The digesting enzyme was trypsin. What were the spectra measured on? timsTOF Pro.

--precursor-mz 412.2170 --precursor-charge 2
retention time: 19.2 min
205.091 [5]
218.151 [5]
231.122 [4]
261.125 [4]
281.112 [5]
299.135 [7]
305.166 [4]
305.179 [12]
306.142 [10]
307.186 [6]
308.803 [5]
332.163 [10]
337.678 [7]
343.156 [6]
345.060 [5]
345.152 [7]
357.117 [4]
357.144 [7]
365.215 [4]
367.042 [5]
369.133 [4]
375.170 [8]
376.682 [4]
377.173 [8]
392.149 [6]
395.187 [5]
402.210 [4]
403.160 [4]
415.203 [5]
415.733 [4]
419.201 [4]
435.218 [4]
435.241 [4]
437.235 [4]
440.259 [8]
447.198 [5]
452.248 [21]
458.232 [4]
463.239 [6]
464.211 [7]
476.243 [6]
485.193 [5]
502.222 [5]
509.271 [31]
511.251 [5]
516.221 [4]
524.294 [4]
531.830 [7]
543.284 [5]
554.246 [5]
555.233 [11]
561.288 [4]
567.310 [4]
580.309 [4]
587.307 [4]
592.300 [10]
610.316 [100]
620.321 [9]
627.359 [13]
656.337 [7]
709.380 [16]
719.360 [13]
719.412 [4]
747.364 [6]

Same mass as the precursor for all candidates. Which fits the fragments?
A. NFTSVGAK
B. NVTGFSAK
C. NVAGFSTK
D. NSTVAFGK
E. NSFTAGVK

Which one? B, NVTGFSAK. Matched b and y ions: 2 for A, 6 for B, 2 for C, 1 for D and 1 for E.

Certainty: secure, 99%
Ions assigned: 218.151 y(2) | 305.179 y(3) | 306.142 int(TGF) | 435.218 y(4)-NH3 | 452.248 y(4) | 502.222 b(5)-NH3 | 509.271 y(5) | 592.300 y(6)-H2O | 610.316 y(6) | 709.380 y(7)